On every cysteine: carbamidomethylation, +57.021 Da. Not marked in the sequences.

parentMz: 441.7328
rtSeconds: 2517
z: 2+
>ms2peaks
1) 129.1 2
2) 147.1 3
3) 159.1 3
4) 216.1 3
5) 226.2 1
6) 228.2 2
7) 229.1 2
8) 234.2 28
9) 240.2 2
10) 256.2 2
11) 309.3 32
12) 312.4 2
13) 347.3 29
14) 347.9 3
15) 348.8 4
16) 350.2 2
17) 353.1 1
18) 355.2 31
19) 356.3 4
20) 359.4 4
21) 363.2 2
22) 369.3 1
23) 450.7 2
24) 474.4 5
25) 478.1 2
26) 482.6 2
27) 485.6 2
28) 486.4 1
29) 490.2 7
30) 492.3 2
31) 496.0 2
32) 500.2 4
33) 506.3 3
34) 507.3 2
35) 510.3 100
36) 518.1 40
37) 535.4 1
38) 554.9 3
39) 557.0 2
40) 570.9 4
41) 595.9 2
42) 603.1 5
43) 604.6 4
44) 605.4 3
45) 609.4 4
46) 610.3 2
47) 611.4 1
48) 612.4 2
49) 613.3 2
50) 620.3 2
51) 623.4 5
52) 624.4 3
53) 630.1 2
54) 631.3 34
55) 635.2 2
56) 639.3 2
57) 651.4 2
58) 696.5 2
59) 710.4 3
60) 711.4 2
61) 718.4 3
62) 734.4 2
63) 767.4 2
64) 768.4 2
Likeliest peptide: EGSVYISK, 99%
Chemical formula: C39H63N9O14
Theoretical neutral mass: 881.4494 Da
Mass error: +1.8 ppm
Intensity explained: 66%
Peak assignments:
* 510.3 = y4
* 518.1 = b5-H2O
* 631.3 = b6-H2O
* 355.2 = b4-H2O
* 347.3 = y3
* 234.2 = y2
* 609.4 = y5
* 356.3 = b4-H2O isotope
* 718.4 = b7-H2O
* 216.1 = y2-H2O
* 159.1 = a2
* 147.1 = y1
* 256.2 = b3-H2O
* 492.3 = y4-H2O
* 129.1 = y1-H2O
* 610.3 = y5 isotope

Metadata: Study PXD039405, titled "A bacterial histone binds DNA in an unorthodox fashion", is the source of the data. The sample: organism: Bdellovibrio bacteriovorus; material: cells; extract: sucrose gradient top fraction (soluble cytosolic proteins); method: LTQ Orbitrap Velos, CID, 120 min stepped gradient. Digested with trypsin. The technique used to fragment the peptides was CID. Fragment tolerance: 0.5 m/z.